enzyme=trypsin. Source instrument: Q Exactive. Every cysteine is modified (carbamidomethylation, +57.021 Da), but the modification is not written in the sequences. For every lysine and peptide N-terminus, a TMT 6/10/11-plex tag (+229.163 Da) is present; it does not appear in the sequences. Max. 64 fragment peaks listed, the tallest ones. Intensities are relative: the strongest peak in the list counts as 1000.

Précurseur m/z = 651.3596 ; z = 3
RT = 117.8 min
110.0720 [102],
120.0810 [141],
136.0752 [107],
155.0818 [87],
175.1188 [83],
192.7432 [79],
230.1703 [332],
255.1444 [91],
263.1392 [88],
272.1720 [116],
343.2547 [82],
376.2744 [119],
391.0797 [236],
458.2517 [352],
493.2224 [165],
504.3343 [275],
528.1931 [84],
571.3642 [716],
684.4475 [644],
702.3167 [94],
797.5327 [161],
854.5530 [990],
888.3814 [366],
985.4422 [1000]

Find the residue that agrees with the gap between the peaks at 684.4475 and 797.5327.
They sit 113.0852 apart, and that matches leucine or isoleucine (L/I) (residue mass 113.0841).

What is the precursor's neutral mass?
1951.057 Da, i.e. (m/z − 1.00728) × 3.

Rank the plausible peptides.
ILDIIGLPGEEDWPR (99%)

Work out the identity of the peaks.
985.4422 -> y8+, 854.5530 -> b6+, 571.3642 -> b3+, 684.4475 -> b4+, 888.3814 -> y7+, 458.2517 -> y3+, 230.1703 -> cleaved tag, 493.2224 -> y8++, 797.5327 -> b5+, 272.1720 -> y2+, 702.3167 -> y5+, 255.1444 -> y2-NH3+, 155.0818 -> int. PG, 528.1931 -> int. PGEED, 175.1188 -> y1+, 343.2547 -> b1+

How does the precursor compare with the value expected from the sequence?
Error -2.5 ppm vs. calculated m/z 651.3612.

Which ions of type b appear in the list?
b1, b3, b4, b5 and b6.

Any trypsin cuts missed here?
None.

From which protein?
Cyclin-dependent kinase 6 (Cdk6, Q64261), residues 231 to 245.